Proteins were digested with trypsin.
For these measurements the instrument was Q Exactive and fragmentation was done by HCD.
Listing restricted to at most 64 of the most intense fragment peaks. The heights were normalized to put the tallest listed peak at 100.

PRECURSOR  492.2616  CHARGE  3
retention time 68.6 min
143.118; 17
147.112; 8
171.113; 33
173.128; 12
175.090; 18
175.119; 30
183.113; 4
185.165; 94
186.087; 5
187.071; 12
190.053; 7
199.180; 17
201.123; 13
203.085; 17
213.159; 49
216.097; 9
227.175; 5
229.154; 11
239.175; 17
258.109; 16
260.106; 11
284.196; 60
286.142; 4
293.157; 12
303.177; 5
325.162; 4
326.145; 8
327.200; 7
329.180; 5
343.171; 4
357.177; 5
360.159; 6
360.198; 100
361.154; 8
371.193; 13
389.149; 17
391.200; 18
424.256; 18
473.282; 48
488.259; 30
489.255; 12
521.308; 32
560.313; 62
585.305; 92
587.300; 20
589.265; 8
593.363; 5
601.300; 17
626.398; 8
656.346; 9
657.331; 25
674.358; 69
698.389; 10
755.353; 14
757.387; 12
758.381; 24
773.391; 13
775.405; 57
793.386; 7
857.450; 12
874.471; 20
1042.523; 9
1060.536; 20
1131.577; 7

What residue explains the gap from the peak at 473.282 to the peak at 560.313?
Measured gap 87.031 versus residue mass 87.032: a match to serine (S).

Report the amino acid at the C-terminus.
R = arginine.

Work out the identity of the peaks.
175.119  y1 +R
303.177  y2 +Q
360.198  y3 +G
473.282  y4 +L
560.313  y5 +S
674.358  y6 +N
775.405  y7 +T
874.471  y8 +V
1060.536  y10 +GE
1131.577  y11 +A
213.159  b2 +LV
601.300  b6
343.171  y3-NH3
656.346  y6-H2O
657.331  y6-NH3
757.387  y7-H2O
758.381  y7-NH3
857.450  y8-NH3
1042.523  y10-H2O
185.165  a2
143.118  internal LG-CO
171.113  internal LG
173.128  internal VT-CO
175.090  internal MA-CO
183.113  internal VT-H2O
186.087  internal GQ
187.071  internal GE
201.123  internal VT
203.085  internal MA
216.097  internal TN
258.109  internal AGE
260.106  internal MAG
286.142  internal GEV
357.177  internal AGEV
389.149  internal MAGE

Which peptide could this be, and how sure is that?
* LVMAGEVTNSLGQR (firm, 99%)